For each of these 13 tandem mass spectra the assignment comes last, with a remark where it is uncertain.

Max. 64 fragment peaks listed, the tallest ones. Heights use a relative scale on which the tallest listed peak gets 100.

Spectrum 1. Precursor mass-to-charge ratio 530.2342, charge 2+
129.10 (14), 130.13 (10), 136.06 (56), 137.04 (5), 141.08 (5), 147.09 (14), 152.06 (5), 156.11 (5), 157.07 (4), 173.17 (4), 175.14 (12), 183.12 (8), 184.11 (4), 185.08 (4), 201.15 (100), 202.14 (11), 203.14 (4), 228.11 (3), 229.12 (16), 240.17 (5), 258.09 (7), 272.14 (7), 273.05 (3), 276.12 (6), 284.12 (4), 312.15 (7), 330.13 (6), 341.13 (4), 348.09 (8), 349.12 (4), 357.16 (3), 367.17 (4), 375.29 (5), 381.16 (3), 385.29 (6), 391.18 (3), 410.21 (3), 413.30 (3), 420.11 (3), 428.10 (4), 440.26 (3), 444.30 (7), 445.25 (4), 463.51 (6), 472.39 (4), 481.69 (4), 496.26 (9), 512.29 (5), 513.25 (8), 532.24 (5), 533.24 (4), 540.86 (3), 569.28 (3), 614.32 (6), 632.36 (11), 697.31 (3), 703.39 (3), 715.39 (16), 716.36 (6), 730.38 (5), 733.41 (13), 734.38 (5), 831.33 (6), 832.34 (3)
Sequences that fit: {"DLTT(+79.97)SSVEK": "tentative", "DLTTSS(+79.97)VEK": "speculative", "DLTTS(+79.97)SVEK": "speculative"}
The site of the modification is ambiguous.
Neutral mass: 1058.454 Da
Peak labels (first sequence): 129.10 y1-H2O, 147.09 y1, 201.15 a2, 229.12 b2, 258.09 y2-H2O, 276.12 y2, 312.15 b3-H2O, 330.13 b3, 375.29 y3, 413.30 b4-H3PO4, 444.30 y4-H2O, 532.24 y5-NH3, 632.36 y6-H3PO4, 730.38 y6, 733.41 y7-H3PO4, 734.38 y7-H3PO4 iso1, 831.33 y7, 832.34 y7 iso1

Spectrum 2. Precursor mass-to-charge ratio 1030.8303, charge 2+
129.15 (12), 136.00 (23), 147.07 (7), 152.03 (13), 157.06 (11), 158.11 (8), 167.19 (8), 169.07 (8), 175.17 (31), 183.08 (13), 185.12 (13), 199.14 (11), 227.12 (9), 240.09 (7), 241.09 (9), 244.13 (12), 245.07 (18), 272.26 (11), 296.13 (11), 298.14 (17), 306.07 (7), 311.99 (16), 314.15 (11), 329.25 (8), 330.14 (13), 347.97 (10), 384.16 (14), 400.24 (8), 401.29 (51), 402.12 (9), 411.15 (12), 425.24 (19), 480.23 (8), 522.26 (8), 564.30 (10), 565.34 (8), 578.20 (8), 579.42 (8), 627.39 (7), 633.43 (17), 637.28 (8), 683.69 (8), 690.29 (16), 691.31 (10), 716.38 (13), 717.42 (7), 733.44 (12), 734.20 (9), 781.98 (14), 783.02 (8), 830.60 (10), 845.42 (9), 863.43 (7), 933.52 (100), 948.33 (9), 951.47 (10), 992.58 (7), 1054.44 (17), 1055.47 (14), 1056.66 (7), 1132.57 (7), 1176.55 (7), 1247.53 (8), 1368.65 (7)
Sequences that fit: {"EADEEDS(+79.97)DEETS(+79.97)YPER": "fair", "EADEEDS(+79.97)DEET(+79.97)SYPER": "speculative"}
The site of the modification is ambiguous.
Neutral mass: 2059.646 Da
Peak labels (first sequence): 136.00 imm. Y, 157.06 y1-H2O, 175.17 y1, 183.08 b2-H2O, 298.14 b3-H2O, 384.16 y3-NH3, 401.29 y3, 402.12 y3 iso1, 564.30 y4, 633.43 y5-H3PO4, 863.43 y7-H3PO4, 992.58 y8-H3PO4

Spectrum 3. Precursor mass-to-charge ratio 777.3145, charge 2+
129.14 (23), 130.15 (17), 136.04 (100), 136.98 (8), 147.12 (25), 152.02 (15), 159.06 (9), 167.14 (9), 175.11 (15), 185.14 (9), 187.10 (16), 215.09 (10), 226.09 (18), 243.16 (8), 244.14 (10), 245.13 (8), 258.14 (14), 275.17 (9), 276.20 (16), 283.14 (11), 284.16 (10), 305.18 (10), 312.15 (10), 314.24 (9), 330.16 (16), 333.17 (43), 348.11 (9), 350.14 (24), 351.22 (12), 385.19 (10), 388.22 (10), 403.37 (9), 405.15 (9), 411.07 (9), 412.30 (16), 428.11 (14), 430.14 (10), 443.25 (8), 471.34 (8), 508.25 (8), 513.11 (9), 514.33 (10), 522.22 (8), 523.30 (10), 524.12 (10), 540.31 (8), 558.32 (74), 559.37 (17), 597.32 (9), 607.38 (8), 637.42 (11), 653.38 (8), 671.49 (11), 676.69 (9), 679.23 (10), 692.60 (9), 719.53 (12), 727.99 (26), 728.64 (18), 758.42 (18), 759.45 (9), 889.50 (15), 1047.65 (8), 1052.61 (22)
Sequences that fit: not identified
Neutral mass: 1552.614 Da

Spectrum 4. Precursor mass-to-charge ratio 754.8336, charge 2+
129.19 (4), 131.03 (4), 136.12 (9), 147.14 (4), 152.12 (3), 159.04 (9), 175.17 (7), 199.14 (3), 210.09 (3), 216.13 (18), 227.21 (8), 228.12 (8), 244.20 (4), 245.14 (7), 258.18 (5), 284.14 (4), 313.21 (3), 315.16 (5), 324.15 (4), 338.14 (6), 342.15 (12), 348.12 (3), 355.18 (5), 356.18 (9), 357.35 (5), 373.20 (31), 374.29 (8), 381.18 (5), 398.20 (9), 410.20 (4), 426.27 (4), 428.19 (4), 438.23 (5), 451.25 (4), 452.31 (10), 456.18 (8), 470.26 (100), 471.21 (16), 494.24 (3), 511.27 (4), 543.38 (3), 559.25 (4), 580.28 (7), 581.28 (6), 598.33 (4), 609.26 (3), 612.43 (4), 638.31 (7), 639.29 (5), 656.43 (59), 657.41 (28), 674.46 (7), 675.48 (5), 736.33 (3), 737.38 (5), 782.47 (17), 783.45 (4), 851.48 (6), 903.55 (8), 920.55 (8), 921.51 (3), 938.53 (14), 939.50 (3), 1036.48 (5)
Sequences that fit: {"GTSQVSS(+79.97)PSQPPEK": "good", "GTSQVS(+79.97)SPSQPPEK": "speculative"}
The site of the modification is ambiguous.
Elemental formula: C59H98N17O27P | Monoisotopic mass: 1507.6556 Da | Backbone bonds with an ion: 7 of 13 | Neutral mass: 1507.653 Da
Peak labels (first sequence): 129.19 y1-H2O, 131.03 a2, 147.14 y1, 159.04 b2, 228.12 b3-H2O, 258.18 y2-H2O, 355.18 y3-H2O, 356.18 b4-H2O or y3-NH3, 373.20 y3, 452.31 y4-H2O, 456.18 b5-NH3, 470.26 y4, 471.21 y4 iso1, 543.38 b6-NH3, 580.28 y5-H2O, 598.33 y5, 782.47 y7, 783.45 y7 iso1, 851.48 y8-H3PO4, 938.53 y9-H3PO4, 939.50 y9-H3PO4 iso1, 1036.48 y9

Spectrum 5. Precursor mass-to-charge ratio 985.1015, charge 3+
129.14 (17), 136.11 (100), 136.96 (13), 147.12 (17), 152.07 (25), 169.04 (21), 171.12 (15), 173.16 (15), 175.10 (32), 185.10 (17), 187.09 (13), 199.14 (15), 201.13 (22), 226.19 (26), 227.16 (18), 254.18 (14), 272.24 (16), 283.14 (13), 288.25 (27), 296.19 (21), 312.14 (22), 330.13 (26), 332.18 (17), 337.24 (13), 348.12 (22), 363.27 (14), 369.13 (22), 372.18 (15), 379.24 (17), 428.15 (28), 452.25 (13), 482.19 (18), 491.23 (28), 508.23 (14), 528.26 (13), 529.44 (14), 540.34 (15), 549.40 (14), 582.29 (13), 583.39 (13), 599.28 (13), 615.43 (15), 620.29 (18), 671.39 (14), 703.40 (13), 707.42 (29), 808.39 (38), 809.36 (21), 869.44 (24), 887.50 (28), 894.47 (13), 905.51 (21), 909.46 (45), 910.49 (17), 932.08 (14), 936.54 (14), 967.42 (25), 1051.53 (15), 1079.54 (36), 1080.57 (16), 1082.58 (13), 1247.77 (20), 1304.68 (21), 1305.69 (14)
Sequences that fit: unidentified
Neutral mass: 2952.283 Da

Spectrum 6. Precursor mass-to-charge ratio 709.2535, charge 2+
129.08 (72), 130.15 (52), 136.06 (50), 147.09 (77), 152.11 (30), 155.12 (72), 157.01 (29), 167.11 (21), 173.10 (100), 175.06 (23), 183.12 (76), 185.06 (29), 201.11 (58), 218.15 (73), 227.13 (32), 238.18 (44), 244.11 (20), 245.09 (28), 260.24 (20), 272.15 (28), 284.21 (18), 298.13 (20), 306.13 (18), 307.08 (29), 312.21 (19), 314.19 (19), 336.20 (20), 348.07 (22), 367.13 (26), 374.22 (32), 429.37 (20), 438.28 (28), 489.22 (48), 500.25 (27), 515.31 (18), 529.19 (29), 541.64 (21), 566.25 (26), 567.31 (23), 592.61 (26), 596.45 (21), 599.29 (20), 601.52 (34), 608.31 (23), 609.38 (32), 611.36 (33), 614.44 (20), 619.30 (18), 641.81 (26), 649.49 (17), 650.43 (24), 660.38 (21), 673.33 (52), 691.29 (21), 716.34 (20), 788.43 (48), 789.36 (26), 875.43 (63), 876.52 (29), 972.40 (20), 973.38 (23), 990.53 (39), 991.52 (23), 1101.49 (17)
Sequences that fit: {"EAEDSDS(+79.97)DDNIK": "fair", "EAEDS(+79.97)DSDDNIK": "speculative"}
The site of the modification is ambiguous.
Neutral mass: 1416.492 Da
Peak labels (first sequence): 129.08 y1-H2O, 147.09 y1, 173.10 a2, 183.12 b2-H2O, 201.11 b2, 260.24 y2, 312.21 b3-H2O, 374.22 y3, 438.28 y8-H3PO4++, 489.22 y4, 609.38 y10++, 660.38 precursor-H3PO4++, 673.33 y6-H3PO4, 716.34 b7-H3PO4, 788.43 y7-H3PO4, 789.36 y7-H3PO4 iso1, 875.43 y8-H3PO4, 876.52 y8-H3PO4 iso1, 973.38 y8, 990.53 y9-H3PO4, 991.52 y9-H3PO4 iso1

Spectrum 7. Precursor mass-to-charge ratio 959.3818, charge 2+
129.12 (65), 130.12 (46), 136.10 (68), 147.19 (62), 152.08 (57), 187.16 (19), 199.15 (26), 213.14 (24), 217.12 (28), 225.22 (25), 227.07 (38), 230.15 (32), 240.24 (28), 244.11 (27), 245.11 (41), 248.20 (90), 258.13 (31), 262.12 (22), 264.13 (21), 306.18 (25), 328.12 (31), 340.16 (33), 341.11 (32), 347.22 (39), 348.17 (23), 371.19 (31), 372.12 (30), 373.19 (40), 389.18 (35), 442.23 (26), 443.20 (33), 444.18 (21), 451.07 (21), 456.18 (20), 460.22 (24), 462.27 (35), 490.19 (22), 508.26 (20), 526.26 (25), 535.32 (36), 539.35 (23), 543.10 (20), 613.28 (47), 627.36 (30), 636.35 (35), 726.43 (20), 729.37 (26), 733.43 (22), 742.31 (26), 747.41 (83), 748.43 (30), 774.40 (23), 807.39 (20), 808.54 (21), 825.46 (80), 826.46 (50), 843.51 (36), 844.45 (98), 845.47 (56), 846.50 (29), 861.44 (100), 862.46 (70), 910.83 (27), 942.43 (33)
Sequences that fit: none found
Neutral mass: 1916.749 Da

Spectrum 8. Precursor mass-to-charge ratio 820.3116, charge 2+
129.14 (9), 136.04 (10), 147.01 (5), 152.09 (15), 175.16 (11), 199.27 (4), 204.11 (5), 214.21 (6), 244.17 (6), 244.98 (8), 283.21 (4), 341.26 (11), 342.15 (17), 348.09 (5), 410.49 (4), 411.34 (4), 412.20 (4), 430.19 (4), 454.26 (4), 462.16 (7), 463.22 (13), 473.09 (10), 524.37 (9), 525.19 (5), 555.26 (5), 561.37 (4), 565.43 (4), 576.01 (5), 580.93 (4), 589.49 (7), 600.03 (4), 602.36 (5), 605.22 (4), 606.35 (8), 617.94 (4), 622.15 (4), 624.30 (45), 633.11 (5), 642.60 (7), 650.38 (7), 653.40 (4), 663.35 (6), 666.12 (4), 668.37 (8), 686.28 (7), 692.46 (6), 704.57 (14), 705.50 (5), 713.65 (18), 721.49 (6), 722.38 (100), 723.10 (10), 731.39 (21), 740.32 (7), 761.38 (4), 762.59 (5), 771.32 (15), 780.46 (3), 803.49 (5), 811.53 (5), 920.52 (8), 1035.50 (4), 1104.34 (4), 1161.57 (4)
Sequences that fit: {"RGS(+79.97)GS(+79.97)DQESQSVSR": "good"}
Elemental formula: C55H96N22O32P2 | Monoisotopic mass: 1638.6036 Da | Backbone bonds with an ion: 5 of 13 | Neutral mass: 1638.609 Da
Peak labels: 129.14 a1, 175.16 y1, 214.21 b2, 244.17 y2-H2O, 244.98 y2-NH3, 283.21 b3-H3PO4, 430.19 y4-H2O, 605.22 b5, 622.15 b6-H3PO4, 663.35 y6, 713.65 y12++, 771.32 precursor-H3PO4++, 920.52 y8, 1035.50 y9, 1161.57 y11-H3PO4

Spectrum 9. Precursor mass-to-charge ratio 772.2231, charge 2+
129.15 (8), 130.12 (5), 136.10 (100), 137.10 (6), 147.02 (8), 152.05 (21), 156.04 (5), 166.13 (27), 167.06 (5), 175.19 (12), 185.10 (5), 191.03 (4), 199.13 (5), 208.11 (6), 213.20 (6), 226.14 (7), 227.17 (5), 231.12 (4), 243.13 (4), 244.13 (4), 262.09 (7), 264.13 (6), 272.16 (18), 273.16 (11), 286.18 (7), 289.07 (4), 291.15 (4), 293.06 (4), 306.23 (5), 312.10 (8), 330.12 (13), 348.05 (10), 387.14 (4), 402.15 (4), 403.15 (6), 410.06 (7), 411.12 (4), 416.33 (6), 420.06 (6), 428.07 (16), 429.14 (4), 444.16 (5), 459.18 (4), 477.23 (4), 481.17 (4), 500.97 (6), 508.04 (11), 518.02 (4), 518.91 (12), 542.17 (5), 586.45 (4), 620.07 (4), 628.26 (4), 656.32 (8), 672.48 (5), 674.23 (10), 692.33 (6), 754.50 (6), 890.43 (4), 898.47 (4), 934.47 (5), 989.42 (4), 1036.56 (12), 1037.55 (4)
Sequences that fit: no reliable match
Neutral mass: 1542.432 Da

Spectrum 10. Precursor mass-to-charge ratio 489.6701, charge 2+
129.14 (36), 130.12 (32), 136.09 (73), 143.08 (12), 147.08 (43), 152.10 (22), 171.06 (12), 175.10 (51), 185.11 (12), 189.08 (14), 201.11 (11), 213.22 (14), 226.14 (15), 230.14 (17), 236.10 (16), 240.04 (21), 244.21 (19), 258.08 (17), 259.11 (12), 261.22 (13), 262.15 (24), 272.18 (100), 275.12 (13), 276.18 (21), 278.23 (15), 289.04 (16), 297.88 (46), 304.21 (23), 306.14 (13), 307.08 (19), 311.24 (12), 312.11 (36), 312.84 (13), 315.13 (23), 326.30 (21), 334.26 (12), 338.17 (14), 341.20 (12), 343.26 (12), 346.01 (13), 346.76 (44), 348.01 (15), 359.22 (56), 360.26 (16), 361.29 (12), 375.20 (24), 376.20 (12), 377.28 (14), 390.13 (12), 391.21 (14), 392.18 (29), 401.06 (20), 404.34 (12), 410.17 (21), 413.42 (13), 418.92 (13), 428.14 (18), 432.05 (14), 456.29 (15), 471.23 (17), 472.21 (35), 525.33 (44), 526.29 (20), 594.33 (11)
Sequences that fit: {"STS(+79.97)PS(+79.97)PSR": "good"}
Elemental formula: C32H57N11O20P2 | Monoisotopic mass: 977.3257 Da | Backbone bonds with an ion: 5 of 7 | Neutral mass: 977.326 Da
Peak labels: 171.06 b2-H2O, 175.10 y1, 189.08 b2, 258.08 b3-H3PO4, 262.15 y2, 312.11 y5++, 338.17 b3-H2O, 346.76 y6-H3PO4++, 359.22 y3, 360.26 y3 iso1, 428.14 y4-H3PO4, 525.33 y5-H3PO4

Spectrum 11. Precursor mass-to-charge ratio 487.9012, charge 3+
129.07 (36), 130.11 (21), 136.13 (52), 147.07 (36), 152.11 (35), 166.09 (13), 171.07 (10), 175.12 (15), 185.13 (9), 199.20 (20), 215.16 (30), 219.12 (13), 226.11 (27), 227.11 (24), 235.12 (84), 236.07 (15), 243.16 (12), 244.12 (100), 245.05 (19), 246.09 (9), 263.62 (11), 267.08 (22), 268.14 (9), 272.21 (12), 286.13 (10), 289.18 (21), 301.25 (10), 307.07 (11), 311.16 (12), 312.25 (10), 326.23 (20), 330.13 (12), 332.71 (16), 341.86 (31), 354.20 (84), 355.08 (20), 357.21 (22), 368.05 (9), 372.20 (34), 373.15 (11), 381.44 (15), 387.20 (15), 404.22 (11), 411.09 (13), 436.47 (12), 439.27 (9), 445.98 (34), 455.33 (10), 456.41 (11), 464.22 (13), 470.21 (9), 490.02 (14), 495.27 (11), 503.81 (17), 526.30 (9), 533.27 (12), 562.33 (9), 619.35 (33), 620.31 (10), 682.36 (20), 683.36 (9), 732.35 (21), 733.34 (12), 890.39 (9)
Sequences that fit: {"HPHPGSS(+79.97)PEVLPK": "good", "HPHPGS(+79.97)SPEVLPK": "speculative"}
The site of the modification is ambiguous.
Elemental formula: C62H97N18O21P | Monoisotopic mass: 1460.6813 Da | Backbone bonds with an ion: 9 of 12 | Neutral mass: 1460.682 Da
Peak labels (first sequence): 129.07 y1-H2O, 147.07 y1, 235.12 b2, 244.12 y2, 263.62 b5++, 307.07 b6++, 341.86 y6++ or b7-H3PO4++, 354.20 b3-H2O, 355.08 b3-H2O iso1, 357.21 y3, 372.20 b3, 373.15 b3 iso1, 439.27 b8++ or y4-NH3, 456.41 y4, 503.81 b9++, 526.30 b5, 682.36 y6, 683.36 y6 iso1

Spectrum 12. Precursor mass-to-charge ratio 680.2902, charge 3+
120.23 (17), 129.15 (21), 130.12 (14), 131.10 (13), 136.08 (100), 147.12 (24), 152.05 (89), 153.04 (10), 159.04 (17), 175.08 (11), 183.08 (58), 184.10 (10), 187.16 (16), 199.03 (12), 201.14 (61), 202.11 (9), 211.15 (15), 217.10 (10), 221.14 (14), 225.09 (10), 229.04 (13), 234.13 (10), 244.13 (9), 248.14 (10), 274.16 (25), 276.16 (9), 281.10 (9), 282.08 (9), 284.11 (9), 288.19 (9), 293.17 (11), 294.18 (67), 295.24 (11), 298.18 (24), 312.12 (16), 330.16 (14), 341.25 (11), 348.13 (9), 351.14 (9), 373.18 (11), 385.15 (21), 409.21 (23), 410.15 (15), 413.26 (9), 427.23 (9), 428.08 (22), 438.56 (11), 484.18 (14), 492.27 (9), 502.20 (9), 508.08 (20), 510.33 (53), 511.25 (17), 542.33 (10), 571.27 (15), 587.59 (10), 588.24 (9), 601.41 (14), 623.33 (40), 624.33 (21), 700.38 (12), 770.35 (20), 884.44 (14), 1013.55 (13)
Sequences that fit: {"EVSADVS(+79.97)EEENFLTDFK": "good", "EVS(+79.97)ADVSEEENFLTDFK": "speculative"}
The site of the modification is ambiguous.
Elemental formula: C85H128N19O37P | Monoisotopic mass: 2037.8456 Da | Backbone bonds with an ion: 11 of 16 | Neutral mass: 2037.849 Da
Peak labels (first sequence): 129.15 y1-H2O, 147.12 y1, 201.14 a2, 211.15 b2-H2O, 229.04 b2, 276.16 y2-H2O, 288.19 a3, 294.18 y2, 298.18 b3-H2O, 409.21 y3, 484.18 b5-H2O, 492.27 y4-H2O, 502.20 b5, 510.33 y4, 511.25 y4 iso1, 601.41 b6, 623.33 y5, 624.33 y5 iso1, 770.35 y6, 884.44 y7, 1013.55 y8

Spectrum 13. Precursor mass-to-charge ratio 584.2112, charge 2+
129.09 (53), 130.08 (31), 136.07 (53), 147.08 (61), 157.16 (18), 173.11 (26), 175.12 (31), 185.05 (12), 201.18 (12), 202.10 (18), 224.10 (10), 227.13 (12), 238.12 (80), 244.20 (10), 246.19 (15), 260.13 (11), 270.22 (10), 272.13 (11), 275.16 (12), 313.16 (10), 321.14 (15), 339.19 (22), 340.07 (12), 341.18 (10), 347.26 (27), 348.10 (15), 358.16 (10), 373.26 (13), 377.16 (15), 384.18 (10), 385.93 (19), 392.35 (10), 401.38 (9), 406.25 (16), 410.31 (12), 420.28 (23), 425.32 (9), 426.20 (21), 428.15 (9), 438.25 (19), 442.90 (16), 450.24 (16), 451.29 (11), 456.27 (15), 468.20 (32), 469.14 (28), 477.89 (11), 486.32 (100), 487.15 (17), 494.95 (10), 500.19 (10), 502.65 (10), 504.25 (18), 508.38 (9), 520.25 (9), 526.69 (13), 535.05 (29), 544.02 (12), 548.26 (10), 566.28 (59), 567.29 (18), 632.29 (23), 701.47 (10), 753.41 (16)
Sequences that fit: {"SNS(+79.97)S(+79.97)PEMKK": "fair", "S(+79.97)NSS(+79.97)PEMKK": "speculative", "S(+79.97)NS(+79.97)SPEMKK": "speculative"}
The site of the modification is ambiguous.
Neutral mass: 1166.408 Da
Peak labels (first sequence): 129.09 y1-H2O, 147.08 y1, 185.05 b2-NH3, 202.10 b2, 275.16 y2, 406.25 y3, 632.29 y5

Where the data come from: The sample is from Mus musculus. Spectra were acquired on Orbitrap Fusion Lumos. Fragment masses are of low resolution, good to about 0.5 m/z.